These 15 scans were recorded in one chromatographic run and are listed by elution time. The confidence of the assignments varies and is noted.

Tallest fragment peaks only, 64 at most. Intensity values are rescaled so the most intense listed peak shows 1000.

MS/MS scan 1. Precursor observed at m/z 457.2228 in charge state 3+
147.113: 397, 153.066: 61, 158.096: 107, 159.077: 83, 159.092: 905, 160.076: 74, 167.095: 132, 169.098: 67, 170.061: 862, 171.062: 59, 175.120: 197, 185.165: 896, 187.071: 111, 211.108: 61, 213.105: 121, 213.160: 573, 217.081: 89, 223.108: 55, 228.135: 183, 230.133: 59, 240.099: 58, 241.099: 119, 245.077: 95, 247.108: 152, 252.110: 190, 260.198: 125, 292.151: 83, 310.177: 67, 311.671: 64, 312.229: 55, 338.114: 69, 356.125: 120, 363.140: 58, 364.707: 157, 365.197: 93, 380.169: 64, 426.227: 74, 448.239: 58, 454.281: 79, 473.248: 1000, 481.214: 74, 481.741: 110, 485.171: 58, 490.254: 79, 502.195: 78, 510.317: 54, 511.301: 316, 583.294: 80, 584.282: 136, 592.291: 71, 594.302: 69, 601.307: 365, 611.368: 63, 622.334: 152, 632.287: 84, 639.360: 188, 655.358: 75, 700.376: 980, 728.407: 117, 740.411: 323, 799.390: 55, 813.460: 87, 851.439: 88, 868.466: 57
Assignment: WADEQTQGH(+57.02)IK, high, 90%
Modifications: carbamidomethylation on H9
Chemical formula: C59H88N18O20
Cleavages seen: 8 of 10
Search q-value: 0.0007
Fragment matches: 147.11 y1, 159.09 W immonium, 260.20 y2, 311.67 y5-NH3²⁺, 365.20 GH(+57.02)I internal, 380.17 QGH(+57.02) internal, 426.23 y7-NH3²⁺, 454.28 y3, 481.21 TQGH(+57.02) internal, 490.25 y8-H2O²⁺, 502.20 b4, 511.30 y4, 592.29 y10²⁺, 622.33 y5-NH3, 639.36 y5, 740.41 y6, 851.44 y7-NH3, 868.47 y7

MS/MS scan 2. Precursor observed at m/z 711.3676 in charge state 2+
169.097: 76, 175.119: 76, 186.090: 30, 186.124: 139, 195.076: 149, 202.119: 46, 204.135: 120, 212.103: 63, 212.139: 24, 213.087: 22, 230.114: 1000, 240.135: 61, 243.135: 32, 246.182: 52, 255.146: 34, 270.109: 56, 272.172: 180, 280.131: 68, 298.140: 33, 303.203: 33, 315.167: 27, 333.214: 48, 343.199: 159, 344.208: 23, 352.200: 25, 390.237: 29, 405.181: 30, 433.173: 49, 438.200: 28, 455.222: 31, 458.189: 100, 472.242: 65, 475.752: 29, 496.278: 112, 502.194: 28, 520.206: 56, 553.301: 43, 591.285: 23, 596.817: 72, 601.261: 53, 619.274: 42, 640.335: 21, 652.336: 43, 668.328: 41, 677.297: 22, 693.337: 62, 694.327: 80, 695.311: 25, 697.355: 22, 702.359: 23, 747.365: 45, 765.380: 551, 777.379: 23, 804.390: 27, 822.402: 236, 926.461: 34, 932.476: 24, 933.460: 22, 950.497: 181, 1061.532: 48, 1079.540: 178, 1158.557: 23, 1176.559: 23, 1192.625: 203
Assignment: TQIEK(+57.02)PGDYSVK, moderate, 75%
Fragment matches: 202.12 a2, 212.10 b2-H2O, 213.09 b2-NH3, 230.11 b2, 243.14 IE internal, 246.18 y2, 270.11 PGD internal, 315.17 EK(+57.02) internal, 333.21 y3, 343.20 b3, 433.17 PGDY internal, 472.24 b4, 475.75 y8²⁺, 496.28 y4, 520.21 PGDYS internal, 596.82 y10²⁺, 619.27 PGDYSV internal, 640.34 b5-NH3, 652.34 y11-NH3²⁺, 668.33 y6, 702.36 p-H2O²⁺, 747.37 y7-H2O, 765.38 y7, 926.46 b8, 950.50 y8, 1061.53 y9-H2O, 1079.54 y9, 1158.56 b10-H2O, 1176.56 b10, 1192.63 y10

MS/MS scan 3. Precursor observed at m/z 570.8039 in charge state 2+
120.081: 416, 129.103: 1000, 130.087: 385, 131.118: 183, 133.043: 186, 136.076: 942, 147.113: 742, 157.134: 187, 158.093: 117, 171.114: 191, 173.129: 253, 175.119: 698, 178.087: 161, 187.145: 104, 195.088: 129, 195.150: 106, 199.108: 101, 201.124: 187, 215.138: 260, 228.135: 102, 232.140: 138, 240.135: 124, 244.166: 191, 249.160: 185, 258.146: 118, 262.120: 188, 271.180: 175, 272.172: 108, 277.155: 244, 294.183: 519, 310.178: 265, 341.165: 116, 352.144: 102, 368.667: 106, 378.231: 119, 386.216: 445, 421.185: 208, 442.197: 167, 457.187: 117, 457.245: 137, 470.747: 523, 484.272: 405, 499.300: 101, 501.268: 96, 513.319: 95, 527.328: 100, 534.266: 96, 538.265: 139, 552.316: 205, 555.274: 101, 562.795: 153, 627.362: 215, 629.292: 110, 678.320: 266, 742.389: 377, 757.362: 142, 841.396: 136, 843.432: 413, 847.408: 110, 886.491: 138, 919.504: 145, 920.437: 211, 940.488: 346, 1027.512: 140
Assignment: ISPTN(+0.98)QIPNR, very high, 99%
Modifications: deamidation on N5
Chemical formula: C48H81N15O17
Cleavages seen: 8 of 9
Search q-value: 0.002
From protein: Lectin 4 C-type lectin (692946, Q2F5Q5)
Fragment matches: 158.09 y1-NH3, 173.13 a2, 175.12 y1, 201.12 b2, 386.22 y3, 442.20 PTN(+0.98)Q internal, 470.75 y8²⁺, 499.30 y4, 627.36 y5, 742.39 y6, 843.43 y7, 940.49 y8, 1027.51 y9

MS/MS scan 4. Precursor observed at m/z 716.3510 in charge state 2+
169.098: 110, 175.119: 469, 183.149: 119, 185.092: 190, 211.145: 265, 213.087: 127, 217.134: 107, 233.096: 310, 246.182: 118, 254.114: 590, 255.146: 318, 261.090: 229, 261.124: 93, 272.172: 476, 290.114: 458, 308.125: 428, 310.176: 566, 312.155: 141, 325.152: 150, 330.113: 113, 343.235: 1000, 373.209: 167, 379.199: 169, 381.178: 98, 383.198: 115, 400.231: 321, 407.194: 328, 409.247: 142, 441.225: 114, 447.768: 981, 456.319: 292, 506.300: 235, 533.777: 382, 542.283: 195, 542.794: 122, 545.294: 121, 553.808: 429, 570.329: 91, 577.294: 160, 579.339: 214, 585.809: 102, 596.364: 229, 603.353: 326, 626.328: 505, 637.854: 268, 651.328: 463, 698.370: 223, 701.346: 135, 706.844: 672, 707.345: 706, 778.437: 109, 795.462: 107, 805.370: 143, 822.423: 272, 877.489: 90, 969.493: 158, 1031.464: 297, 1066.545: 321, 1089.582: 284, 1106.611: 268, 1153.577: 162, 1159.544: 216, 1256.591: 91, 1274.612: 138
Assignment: EMSPFGRPEQPR picked at isotope +1, very high, 99%
Modifications: none
Chemical formula: C61H95N19O19S
Cleavages seen: 6 of 11
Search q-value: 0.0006
Fragment matches: 175.12 y1, 185.09 SP internal, 233.10 a2, 255.15 y2-NH3, 261.09 b2, 272.17 y2, 330.11 b3-H2O, 400.23 y3, 533.78 y9-NH3²⁺, 577.29 y10-NH3²⁺, 585.81 y10²⁺, 626.33 y5, 651.33 y11²⁺, 706.84 p-H2O²⁺, 707.35 p-H2O²⁺ M+1, 805.37 b7, 822.42 y7-NH3, 969.49 y8-NH3, 1031.46 b9, 1066.55 y9-NH3, 1153.58 y10-NH3

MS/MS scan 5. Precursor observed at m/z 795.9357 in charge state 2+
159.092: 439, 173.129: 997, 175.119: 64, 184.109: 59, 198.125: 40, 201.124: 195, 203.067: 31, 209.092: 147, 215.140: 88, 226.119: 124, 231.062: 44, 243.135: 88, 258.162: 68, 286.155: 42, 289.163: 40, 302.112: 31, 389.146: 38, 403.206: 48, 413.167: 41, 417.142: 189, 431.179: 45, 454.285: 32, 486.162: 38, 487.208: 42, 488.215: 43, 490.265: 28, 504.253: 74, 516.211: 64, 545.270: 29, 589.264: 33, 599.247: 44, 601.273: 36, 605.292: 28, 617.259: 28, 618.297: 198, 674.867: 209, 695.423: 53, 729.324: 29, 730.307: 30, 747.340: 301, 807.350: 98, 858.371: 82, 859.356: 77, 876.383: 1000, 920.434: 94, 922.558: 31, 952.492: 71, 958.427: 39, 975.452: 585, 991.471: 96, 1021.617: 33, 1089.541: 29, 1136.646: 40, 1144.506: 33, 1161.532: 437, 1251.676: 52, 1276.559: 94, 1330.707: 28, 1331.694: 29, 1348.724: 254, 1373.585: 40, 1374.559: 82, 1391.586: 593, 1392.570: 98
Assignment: NKPN(+0.98)DVNLGAIGHLK, high, 90%
Modifications: deamidation on N4
Chemical formula: C69H115N21O22
Cleavages seen: 8 of 14
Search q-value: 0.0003
Fragment matches: 226.12 b2-NH3, 454.29 y4, 504.25 b10-NH3²⁺, 674.87 y13²⁺, 695.42 y7, 922.56 y9, 1021.62 y10, 1136.65 y11, 1251.68 y12, 1330.71 y13-H2O, 1331.69 b13, 1348.72 y13

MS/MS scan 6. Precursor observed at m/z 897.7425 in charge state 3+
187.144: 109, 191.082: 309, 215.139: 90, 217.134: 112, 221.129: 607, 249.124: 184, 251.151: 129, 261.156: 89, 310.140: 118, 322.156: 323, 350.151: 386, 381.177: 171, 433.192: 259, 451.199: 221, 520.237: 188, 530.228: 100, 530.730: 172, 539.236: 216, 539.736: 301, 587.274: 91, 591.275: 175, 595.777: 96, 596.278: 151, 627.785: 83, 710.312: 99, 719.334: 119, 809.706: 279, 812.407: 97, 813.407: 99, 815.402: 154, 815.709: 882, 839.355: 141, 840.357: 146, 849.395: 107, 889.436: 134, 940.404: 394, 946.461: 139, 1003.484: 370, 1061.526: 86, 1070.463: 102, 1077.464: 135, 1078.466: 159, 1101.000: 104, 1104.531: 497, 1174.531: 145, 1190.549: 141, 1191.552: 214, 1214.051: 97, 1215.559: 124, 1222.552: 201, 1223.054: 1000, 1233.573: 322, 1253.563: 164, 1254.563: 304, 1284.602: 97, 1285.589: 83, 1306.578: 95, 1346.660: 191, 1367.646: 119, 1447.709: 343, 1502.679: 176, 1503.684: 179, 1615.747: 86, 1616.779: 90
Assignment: FTPFAQRPDYYN(+0.98)LHTEENYER, low, 50%; alternatively FTPFAQ(+0.98)RPDYYNLHTEENYER, very low, 15%
The fragments leave the site open.
Fragment matches (best match): 221.13 a2, 249.12 b2, 530.23 y8-H2O²⁺, 539.24 y8²⁺, 595.78 y9²⁺, 710.31 y5, 839.36 y6, 840.36 y6 M+1, 940.40 y7, 1077.46 y8, 1078.47 y8 M+1, 1190.55 y9

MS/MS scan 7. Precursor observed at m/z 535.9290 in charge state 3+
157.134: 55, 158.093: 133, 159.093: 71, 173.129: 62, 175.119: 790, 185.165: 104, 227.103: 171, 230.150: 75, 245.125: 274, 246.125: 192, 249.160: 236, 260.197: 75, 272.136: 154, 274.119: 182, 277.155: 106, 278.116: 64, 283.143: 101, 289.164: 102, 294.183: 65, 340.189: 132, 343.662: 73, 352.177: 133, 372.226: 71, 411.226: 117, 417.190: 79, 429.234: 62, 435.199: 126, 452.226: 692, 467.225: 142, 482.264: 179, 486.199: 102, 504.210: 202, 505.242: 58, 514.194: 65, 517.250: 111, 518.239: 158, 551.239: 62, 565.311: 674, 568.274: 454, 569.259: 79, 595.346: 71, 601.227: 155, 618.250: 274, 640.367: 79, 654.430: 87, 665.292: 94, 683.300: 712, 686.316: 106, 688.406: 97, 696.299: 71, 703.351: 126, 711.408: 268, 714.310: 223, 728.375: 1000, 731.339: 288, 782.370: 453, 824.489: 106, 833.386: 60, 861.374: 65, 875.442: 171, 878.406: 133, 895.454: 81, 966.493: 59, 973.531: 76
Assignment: YD(-18.01)KDNLFYIYNR, low, 45%; alternatively YDKD(-18.01)NLFYIYNR, low, 45%
The fragments leave the site open.
Fragment matches (best match): 158.09 y1-NH3, 175.12 y1, 249.16 YI-CO internal, 272.14 y2-NH3, 277.16 YI internal, 278.12 YN internal, 289.16 y2, 435.20 y3-NH3, 452.23 y3, 486.20 b4-H2O, 504.21 b4, 565.31 y4, 601.23 b5-NH3, 618.25 b5, 714.31 b6-NH3, 728.38 y5, 731.34 b6, 861.37 b7-NH3, 875.44 y6, 878.41 b7

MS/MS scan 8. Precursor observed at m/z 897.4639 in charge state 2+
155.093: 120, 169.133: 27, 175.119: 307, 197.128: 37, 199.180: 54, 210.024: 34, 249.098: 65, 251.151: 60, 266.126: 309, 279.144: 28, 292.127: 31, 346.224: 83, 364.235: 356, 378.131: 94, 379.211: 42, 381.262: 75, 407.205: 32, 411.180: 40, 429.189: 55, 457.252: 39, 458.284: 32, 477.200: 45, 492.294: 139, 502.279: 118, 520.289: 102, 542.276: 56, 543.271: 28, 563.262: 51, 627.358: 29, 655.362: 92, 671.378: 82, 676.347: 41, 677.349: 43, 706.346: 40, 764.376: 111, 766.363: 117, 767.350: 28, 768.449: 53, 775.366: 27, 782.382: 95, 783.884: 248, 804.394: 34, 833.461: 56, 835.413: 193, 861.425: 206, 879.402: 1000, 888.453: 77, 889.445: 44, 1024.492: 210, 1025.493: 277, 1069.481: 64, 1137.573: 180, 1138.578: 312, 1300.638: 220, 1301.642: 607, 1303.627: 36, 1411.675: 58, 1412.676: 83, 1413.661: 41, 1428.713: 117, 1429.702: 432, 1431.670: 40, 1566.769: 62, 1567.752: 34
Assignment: LLHQYLYGQLC(+57.02)LDR picked at isotope +2, very high, 99%
Modifications: carbamidomethylation on C11
Chemical formula: C81H126N22O22S
Cleavages seen: 8 of 13
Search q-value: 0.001
Fragment matches: 175.12 y1, 199.18 a2, 346.22 b3-H2O, 364.24 b3, 379.21 LHQ internal, 429.19 HQY internal, 457.25 b7-H2O²⁺, 492.29 b4, 542.28 LHQY internal, 563.26 y4, 655.36 b5, 676.35 y5, 677.35 y5 M+1, 706.35 y11-NH3²⁺, 768.45 b6, 861.43 y7, 1024.49 y8, 1025.49 y8 M+1, 1137.57 y9, 1138.58 y9 M+1, 1300.64 y10, 1301.64 y10 M+1, 1411.68 y11-NH3, 1412.68 y11-NH3 M+1

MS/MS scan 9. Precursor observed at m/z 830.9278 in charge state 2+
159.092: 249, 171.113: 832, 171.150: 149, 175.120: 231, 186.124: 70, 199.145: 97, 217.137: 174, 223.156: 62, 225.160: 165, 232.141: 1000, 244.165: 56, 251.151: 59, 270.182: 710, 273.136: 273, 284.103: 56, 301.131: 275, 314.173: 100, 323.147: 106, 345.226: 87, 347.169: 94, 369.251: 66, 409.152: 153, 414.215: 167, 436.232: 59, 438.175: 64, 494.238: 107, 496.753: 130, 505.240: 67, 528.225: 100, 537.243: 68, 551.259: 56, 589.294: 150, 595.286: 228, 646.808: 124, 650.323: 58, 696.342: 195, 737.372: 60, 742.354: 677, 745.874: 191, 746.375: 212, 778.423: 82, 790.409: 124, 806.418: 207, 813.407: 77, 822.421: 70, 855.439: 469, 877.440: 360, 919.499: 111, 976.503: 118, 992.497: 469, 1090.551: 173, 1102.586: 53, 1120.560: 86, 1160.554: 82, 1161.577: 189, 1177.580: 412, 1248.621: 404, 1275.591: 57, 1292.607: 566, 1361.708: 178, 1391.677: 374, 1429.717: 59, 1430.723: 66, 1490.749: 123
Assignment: AVVVN(+0.98)GQHIFTFDGR, very high, 99%
Modifications: deamidation on N5
Chemical formula: C75H113N21O22
Cleavages seen: 13 of 14
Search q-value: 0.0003
Fragment matches: 171.11 b2, 171.15 VV-CO internal, 175.12 y1, 199.15 VV internal, 223.16 HI-CO internal, 232.14 y2, 251.15 HI internal, 270.18 b3, 314.17 VVN(+0.98) internal, 323.15 GQH internal, 347.17 y3, 369.25 b4, 436.23 GQHI internal, 438.18 N(+0.98)GQH internal, 494.24 y4, 496.75 y8²⁺, 589.29 y10²⁺, 595.29 y5, 646.81 y11²⁺, 696.34 y12²⁺, 742.35 y6, 745.87 y13²⁺, 746.38 y13²⁺ M+1, 778.42 a8, 806.42 b8, 822.42 p-NH3²⁺, 855.44 y7, 919.50 b9, 992.50 y8, 1120.56 y9, 1160.55 y10-NH3, 1177.58 y10, 1275.59 y11-NH3, 1292.61 y11, 1391.68 y12, 1429.72 b13, 1430.72 b13 M+1, 1490.75 y13

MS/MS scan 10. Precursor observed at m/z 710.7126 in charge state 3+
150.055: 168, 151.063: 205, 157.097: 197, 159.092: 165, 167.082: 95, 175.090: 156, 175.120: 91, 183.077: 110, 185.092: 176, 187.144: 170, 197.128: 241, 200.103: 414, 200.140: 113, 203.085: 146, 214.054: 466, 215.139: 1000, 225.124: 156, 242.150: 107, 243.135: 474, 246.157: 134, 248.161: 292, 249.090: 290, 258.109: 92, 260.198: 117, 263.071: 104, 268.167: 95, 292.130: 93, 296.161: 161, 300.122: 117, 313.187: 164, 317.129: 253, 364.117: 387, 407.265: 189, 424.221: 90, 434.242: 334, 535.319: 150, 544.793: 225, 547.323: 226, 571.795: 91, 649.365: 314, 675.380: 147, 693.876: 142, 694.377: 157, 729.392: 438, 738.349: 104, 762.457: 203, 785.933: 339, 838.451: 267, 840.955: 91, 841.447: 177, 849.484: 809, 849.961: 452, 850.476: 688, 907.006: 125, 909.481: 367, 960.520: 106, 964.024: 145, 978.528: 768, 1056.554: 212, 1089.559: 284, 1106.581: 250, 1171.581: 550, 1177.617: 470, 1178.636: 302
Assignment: AMNIQLATSEINTLRPEAR picked at isotope +2, high, 95%
Modifications: none
Chemical formula: C89H154N28O30S
Cleavages seen: 8 of 18
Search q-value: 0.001
Fragment matches: 175.09 a2, 175.12 y1, 203.09 b2, 246.16 y2, 317.13 b3, 693.88 y12²⁺, 694.38 y12²⁺ M+1, 729.39 y13²⁺, 785.93 y14²⁺, 840.96 y15-H2O²⁺, 841.45 y15-NH3²⁺, 849.96 y15²⁺

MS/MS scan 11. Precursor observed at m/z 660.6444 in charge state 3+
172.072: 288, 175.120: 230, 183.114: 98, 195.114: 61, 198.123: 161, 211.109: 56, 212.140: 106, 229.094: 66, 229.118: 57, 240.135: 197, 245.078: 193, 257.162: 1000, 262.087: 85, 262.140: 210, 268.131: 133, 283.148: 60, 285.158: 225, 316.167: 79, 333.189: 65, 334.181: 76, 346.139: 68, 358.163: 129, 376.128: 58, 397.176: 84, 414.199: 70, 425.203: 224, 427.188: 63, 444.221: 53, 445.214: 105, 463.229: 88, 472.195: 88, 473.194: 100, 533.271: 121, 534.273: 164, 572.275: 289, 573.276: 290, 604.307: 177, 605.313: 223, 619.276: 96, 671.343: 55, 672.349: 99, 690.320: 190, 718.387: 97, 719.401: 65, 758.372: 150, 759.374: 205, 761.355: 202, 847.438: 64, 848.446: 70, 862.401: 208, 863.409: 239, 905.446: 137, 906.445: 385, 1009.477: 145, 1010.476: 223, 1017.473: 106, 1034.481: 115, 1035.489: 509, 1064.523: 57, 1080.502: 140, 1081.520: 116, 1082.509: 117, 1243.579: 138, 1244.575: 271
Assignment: INGGM(+15.99)FVYAFTAAC(+57.02)FHR picked at isotope +2, high, 95%
Modifications: oxidation on M5 and carbamidomethylation on C14
Chemical formula: C90H128N24O23S2
Cleavages seen: 9 of 16
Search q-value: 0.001
Fragment matches: 175.12 y1, 211.11 b2-NH3, 229.09 NGG internal, 257.16 a3, 262.09 GGM(+15.99) internal, 268.13 b3-NH3, 285.16 b3, 376.13 NGGM(+15.99) internal, 472.20 b5-NH3, 619.28 y4, 690.32 y5, 761.36 y6, 862.40 y7, 863.41 y7 M+1, 1009.48 y8, 1010.48 y8 M+1, 1080.50 y9, 1243.58 y10, 1244.58 y10 M+1

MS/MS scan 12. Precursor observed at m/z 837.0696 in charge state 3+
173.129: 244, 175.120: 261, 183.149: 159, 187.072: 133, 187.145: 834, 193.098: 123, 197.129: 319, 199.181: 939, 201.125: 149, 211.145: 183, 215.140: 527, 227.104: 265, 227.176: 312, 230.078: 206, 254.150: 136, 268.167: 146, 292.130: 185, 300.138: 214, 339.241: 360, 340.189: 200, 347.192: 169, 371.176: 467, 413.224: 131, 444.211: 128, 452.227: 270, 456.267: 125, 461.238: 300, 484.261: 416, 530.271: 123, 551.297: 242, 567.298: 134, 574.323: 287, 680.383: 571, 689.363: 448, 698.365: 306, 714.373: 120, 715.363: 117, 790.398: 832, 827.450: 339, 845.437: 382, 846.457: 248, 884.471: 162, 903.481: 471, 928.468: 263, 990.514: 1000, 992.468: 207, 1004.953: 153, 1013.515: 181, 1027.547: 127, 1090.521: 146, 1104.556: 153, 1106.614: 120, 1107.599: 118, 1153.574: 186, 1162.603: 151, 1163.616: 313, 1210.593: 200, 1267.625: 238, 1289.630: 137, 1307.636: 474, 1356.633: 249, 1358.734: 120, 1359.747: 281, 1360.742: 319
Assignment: IPMAAPVFGENN(+0.98)GGYSLTDLNAEK, moderate, 75%; alternatively IPMAAPVFGEN(+0.98)NGGYSLTDLNAEK, very low, 15%
Fragment matches (best match): 183.15 a2, 211.15 b2, 230.08 N(+0.98)GG internal, 268.17 APV internal, 300.14 PMA internal, 347.19 y3, 371.18 PMAA internal, 413.22 b4, 444.21 y4-NH3, 456.27 a5, 461.24 y4, 484.26 b5, 567.30 PMAAPV internal, 574.32 y5, 680.38 b7, 790.40 y7, 827.45 b8, 884.47 b9, 903.48 y8, 990.51 y9, 1004.95 y19-NH3²⁺, 1013.52 b10, 1153.57 y10, 1210.59 y11, 1267.63 y12, 1356.63 b14

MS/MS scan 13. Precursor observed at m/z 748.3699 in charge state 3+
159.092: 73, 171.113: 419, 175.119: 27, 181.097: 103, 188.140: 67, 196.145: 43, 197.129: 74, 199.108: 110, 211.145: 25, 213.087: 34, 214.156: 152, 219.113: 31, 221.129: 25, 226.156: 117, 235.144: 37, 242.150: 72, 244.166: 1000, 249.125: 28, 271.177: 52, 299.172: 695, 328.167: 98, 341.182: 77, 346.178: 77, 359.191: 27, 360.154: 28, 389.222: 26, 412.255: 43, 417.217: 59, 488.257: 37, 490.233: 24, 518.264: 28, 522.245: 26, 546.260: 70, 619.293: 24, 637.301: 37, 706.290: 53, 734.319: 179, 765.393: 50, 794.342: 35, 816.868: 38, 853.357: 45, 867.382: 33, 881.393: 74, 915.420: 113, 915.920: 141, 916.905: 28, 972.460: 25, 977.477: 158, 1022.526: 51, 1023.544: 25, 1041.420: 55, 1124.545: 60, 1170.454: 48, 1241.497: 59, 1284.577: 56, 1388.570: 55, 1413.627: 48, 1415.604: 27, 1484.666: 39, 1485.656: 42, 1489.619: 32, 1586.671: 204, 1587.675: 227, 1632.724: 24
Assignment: GLQIPTFAEC(+57.02)FPDKFMDPK picked at isotope +2, high, 90%
Modifications: carbamidomethylation on C10
Chemical formula: C103H153N23O29S2
Cleavages seen: 13 of 18
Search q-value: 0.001
From protein: tyrosinase (A0A8R2R5Q3)
Fragment matches: 171.11 b2, 181.10 PT-H2O internal, 199.11 PT internal, 211.15 IP internal, 213.09 PD internal, 214.16 LQ-CO internal, 219.11 FA internal, 221.13 TF-CO internal, 226.16 y2-H2O, 242.15 LQ internal, 244.17 y2, 249.13 TF internal, 271.18 a3, 299.17 b3, 328.17 PTF-H2O internal, 341.18 y3-H2O, 346.18 PTF internal, 359.19 y3, 360.15 FPD internal, 412.26 b4, 490.23 y4, 546.26 PTFAE internal, 619.29 y5-H2O, 637.30 y5, 706.29 PTFAEC(+57.02) internal, 734.32 y12-NH3²⁺, 765.39 y6, 915.42 y15²⁺, 915.92 y15²⁺ M+1, 977.48 y8, 1124.55 y9, 1284.58 y10, 1413.63 y11, 1484.67 y12

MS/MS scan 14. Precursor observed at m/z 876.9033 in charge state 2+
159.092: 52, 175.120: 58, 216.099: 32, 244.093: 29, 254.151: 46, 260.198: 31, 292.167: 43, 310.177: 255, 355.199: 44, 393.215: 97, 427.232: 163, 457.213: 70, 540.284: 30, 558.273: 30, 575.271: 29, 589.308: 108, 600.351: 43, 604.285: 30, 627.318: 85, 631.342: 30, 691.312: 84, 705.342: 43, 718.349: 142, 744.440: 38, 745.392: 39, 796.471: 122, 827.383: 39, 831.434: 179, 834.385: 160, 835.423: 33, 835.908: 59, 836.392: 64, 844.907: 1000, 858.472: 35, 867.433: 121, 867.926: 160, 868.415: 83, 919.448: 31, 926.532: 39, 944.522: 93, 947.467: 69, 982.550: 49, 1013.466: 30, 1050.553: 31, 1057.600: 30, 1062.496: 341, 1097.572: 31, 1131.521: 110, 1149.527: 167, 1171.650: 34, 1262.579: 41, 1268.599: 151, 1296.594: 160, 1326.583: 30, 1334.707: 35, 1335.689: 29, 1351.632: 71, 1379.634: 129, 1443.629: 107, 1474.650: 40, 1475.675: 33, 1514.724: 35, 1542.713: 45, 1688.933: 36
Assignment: (+42.01)-RLDMFELDSFM(+15.99)YK, moderate, 70%
Fragment matches: 292.17 y2-H2O, 310.18 y2, 393.22 y3-CH4SO, 427.23 b3, 457.21 y3, 540.28 y4-CH4SO, 558.27 b4, 575.27 b9²⁺, 604.29 y4, 627.32 y5-CH4SO, 691.31 y5, 705.34 b5, 834.39 b6, 844.91 p-CH4SO²⁺, 947.47 b7, 1062.50 b8, 1131.52 b9-H2O, 1149.53 b9, 1262.58 y10-CH4SO, 1268.60 a10, 1296.59 b10, 1326.58 y10, 1379.63 b11-CH4SO, 1443.63 b11

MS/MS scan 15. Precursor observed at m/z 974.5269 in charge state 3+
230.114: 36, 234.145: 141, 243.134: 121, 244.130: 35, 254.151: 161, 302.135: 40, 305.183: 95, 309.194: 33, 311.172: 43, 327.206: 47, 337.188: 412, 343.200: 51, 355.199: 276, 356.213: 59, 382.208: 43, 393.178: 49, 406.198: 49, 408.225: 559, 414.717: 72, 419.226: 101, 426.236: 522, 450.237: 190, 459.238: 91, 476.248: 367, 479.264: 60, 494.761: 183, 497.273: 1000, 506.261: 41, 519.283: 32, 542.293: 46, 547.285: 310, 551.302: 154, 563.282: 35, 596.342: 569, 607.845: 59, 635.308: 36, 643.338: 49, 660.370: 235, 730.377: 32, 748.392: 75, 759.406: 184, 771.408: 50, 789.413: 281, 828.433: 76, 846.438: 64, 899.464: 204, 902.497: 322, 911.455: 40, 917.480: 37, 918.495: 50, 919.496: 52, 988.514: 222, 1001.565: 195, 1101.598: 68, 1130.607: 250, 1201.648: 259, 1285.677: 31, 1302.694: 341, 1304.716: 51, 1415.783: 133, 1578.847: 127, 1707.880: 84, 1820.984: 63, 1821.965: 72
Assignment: (+26.02)-VGATAAVYSAAILEYLTAEVLELAGNASK, high, 90%
Modifications: an acetaldehyde adduct on the N-terminus
Cleavages seen: 25 of 28
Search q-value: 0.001
From protein: Histone H2A (h2a.z, Q1HPV7)
Fragment matches: 230.11 y5-NH3²⁺, 234.15 y2, 243.13 LE internal, 244.13 ATA internal, 254.15 b3, 302.14 TAE internal, 305.18 y3, 327.21 a4, 337.19 b4-H2O, 343.20 TAAV internal, 355.20 b4, 393.18 YSAA internal, 406.20 LEY internal, 408.23 b5-H2O, 419.23 y4, 426.24 b5, 476.25 y5, 479.26 b6-H2O, 497.27 b6, 519.28 ILEY internal, 547.29 y6, 596.34 b7, 643.34 y7-NH3, 660.37 y7, 759.41 b8, 771.41 y8-H2O, 789.41 y8, 828.43 b9-H2O, 846.44 b9, 899.46 b10-H2O, 902.50 y9, 917.48 b10, 988.51 b11, 1001.57 y10, 1101.60 b12, 1130.61 y11, 1201.65 y12, 1285.68 y13-NH3, 1302.69 y13, 1415.78 y14, 1578.85 y15, 1707.88 y16, 1820.98 y17

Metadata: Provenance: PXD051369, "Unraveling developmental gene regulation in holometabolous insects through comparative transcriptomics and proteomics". The sample analysed here came from Bombyx mori. The sample: material: whole animal; time: pupa, day 3 post-pupation; stage: pupa. Cleaved with trypsin. Acquisition details: instrument Orbitrap Exploris 480, fragmentation HCD.